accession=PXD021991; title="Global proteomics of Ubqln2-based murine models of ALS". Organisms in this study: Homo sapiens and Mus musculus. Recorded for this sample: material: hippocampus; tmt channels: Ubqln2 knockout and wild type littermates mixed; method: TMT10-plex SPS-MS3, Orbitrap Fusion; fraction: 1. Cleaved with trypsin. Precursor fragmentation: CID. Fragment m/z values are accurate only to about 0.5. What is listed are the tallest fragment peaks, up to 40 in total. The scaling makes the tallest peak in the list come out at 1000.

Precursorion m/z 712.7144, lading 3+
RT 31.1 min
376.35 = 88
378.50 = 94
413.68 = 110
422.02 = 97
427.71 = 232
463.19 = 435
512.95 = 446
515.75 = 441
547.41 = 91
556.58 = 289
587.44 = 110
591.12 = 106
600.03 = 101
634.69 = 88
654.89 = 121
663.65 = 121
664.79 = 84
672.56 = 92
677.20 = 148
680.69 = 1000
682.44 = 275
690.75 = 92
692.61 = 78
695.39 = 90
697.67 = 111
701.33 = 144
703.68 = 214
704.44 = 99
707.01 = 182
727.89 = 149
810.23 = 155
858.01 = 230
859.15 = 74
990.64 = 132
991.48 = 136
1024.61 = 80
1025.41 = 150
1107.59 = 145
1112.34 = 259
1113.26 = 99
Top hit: [TMT6plex]-K[TMT6plex]PAVAVSSQQMESC[Carbamidomethyl]R, firm, 99%
Modified residues: a TMT 6/10/11-plex tag on the N-terminus, a TMT 6/10/11-plex tag on K1 and carbamidomethylation on C14 | Formula: C83[13C]8H156N24[15N]2O28S2 | Calculated mass: 2135.1233 Da | Precursor error: -0.9 ppm | Share of listed intensity explained: 49% | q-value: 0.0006 | Measured neutral mass: 2135.121 Da
Fragment matches: 378.50: b3^2; 422.02: y3; 427.71: b4^2; 463.19: b5^2; 512.95: b6^2 or y8^2; 556.58: b7^2 or y9^2; 587.44: b1; 591.12: b8-H2O^2; 600.03: b8^2; 682.44: y5 or y12-H2O^2; 707.01: parent-H2O^3; 727.89: b10^2; 810.23: y6; 858.01: b12^2; 1024.61: b6; 1025.41: y8; 1112.34: y9; 1113.26: y9+i